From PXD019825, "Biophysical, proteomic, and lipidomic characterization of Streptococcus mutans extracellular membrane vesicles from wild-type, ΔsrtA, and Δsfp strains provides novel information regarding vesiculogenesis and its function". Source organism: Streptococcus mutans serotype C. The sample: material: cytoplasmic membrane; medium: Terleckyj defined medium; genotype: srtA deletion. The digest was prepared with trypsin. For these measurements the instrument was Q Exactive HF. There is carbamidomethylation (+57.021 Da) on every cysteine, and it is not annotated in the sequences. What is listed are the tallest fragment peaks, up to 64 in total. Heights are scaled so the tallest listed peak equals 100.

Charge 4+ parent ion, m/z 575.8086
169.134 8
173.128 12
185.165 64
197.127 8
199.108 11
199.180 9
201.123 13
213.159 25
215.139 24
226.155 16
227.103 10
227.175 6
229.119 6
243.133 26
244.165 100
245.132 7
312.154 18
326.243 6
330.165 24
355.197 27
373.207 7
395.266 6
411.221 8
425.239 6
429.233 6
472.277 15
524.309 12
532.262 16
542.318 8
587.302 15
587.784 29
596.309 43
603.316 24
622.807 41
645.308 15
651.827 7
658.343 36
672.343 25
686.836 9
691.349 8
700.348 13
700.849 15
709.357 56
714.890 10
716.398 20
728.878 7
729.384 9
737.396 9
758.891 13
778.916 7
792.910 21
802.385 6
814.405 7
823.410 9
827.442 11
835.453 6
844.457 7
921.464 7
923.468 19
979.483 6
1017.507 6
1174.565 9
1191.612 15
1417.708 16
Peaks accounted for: none made
Possible sequences: none found